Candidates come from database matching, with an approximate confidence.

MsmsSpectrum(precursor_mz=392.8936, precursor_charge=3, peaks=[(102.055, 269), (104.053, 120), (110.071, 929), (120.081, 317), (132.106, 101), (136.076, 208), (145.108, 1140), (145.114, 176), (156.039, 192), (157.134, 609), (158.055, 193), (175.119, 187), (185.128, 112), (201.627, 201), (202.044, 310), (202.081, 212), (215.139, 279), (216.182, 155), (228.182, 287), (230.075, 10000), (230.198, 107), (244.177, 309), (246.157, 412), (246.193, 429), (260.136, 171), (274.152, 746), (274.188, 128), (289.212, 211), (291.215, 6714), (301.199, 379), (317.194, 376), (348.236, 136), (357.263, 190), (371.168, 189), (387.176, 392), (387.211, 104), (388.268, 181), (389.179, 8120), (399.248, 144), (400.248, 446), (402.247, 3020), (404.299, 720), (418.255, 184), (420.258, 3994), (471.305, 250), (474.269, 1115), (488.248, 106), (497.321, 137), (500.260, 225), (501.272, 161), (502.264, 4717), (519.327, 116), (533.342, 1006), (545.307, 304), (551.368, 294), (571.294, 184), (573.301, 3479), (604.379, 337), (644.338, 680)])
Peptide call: [+144.1021]-EDLAALEK[+144.1021]
Confidence: 85%
Other candidates: [+144.1021]-EDLAAIEK[+144.1021] [15%]
The I/L forms fit the peaks equally well.
Mods: an iTRAQ 4-plex tag on the N-terminus and an iTRAQ 4-plex tag on K8
Chemical formula: C46[13C]6H89N11[15N]2O17
Monoisotopic mass: 1175.6641 Da
Mass error: -4.4 ppm
Cleavages seen: 7 of 7
Observed mass: 1175.659 Da
Ion assignments, assuming the first: 291.215 [y(1) +K[+144.1021]], 420.258 [y(2) +E], 533.342 [y(3) +L], 604.379 [y(4) +A], 274.152 [b(1) +[+144.1021]-E], 389.179 [b(2) +D], 502.264 [b(3) +L], 573.301 [b(4) +A], 644.338 [b(5) +A], 274.188 [y(1)-17], 402.247 [y(2)-18], 201.627 [y(2)-18(2+)], 371.168 [b(2)-18], 246.157 [a(1)], 474.269 [a(3)], 545.307 [a(4)], 157.134 [internal-LA-28], 185.128 [internal-LA], 102.055 [Imm-E], 145.108 [cleaved tag]

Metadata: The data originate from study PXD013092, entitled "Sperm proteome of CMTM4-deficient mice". Sample species: Mus musculus. Experimental condition: material: sperm; itraq mix: Cmtm4 knockout and wild type. Proteins were proteolysed with trypsin. The instrument in this experiment was Q Exactive.